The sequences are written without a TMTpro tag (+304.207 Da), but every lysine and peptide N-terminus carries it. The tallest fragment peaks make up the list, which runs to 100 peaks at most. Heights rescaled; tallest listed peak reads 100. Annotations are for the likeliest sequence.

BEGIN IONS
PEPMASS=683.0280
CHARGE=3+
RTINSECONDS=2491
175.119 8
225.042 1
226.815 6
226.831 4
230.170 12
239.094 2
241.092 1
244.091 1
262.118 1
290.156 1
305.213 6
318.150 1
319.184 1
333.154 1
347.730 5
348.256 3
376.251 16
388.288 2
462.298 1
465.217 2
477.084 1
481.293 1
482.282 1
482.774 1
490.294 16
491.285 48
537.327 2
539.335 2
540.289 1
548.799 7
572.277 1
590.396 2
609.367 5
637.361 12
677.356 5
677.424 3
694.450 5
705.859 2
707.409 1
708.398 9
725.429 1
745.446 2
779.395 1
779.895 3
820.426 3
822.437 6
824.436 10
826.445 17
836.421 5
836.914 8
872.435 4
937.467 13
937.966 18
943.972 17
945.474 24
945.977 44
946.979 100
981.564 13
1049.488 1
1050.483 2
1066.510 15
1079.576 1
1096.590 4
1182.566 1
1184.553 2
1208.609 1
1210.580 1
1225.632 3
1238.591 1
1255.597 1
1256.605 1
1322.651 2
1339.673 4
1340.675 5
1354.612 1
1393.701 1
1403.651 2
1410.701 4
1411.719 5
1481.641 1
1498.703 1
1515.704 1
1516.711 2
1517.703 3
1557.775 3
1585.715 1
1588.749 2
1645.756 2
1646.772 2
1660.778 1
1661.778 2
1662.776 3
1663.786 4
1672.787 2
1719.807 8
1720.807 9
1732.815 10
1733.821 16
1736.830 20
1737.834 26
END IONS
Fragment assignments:
- 175.119: y1 +R
- 694.450: y3 +SK
- 347.730: y3++
- 981.564: y6 +GTE
- 491.285: y6++
- 1096.590: y7 +D
- 548.799: y7++
- 1225.632: y8 +E
- 1339.673: y9 +N
- 1410.701: y10 +A
- 705.859: y10++
- 1557.775: y11 +F
- 779.395: y11++
- 836.421: y12++ +N
- 376.251: b1 +A
- 490.294: b2 +N
- 637.361: b3 +F
- 708.398: b4 +A
- 822.437: b5 +N
- 1066.510: b7 +ED
- 590.396: y2-NH3
- 677.424: y3-NH3
- 482.282: y6-H2O++
- 482.774: y6-NH3++
- 540.289: y7-NH3++
- 1208.609: y8-NH3
- 1322.651: y9-NH3
- 1049.488: b7-NH3
- 348.256: a1
- 462.298: a2
- 609.367: a3
- 677.356: p-NH3+++
- 333.154: int. NFA
- 305.213: whole tag
- 1050.483: b7-NH3 isotope
- 1340.675: y9 isotope
Best match: ANFANEDGTESKR 99%
Modified residues: only the fixed ones; Monoisotopic mass: 2046.0627 Da; Mass error: -0.3 ppm; Matched intensity: 34%; Bond coverage: 9 of 12; Source protein: EcxA zinc-binding domain-containing protein (Bd3137, Q6MIL8); Order taken from the database: G8-E10, S11-K12

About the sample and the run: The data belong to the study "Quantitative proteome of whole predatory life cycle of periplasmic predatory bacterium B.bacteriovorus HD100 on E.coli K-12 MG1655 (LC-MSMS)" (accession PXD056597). This sample is of Bdellovibrio bacteriovorus HD100 origin. The sample: strain: HD100 and K-12 MG1655; material: cell pellet; genotype: wild type; medium: Ca/HEPES buffer. The proteins underwent trypsin digestion. MS used: Orbitrap Fusion Lumos.